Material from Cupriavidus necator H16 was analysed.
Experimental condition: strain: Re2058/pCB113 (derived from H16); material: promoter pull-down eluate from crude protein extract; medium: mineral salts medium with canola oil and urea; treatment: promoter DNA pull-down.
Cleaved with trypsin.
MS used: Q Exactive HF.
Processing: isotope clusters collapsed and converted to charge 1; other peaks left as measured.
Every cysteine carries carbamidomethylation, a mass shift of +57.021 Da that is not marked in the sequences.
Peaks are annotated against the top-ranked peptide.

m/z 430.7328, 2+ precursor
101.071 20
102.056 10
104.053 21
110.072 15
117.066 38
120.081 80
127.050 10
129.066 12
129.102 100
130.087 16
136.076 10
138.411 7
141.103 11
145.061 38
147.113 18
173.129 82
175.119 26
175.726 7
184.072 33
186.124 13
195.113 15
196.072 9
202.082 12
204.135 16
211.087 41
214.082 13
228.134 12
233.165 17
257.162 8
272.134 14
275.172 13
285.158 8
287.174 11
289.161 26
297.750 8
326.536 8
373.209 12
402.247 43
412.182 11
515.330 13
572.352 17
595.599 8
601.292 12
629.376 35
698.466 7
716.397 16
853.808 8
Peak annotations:
y1 175.119
y2 289.161
y3 402.247
y4 515.330
y5 572.352
y6 629.376
y7 716.397
b2 145.061
y2-17 272.134
b2-18 127.050
b3-18 214.082
a2 117.066
int(SGG-18) 184.072
int(SGG) 202.082
int(GGL) 228.134
Match: GSSGGLINR
Probability: 99%
Not ruled out: none
Elemental formula: C34H61N13O13; Theoretical neutral mass: 859.4512 Da; Backbone bonds with an ion: 7 of 8; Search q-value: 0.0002; Measured neutral mass: 859.451 Da; Residues the ladder does not order: G1-S2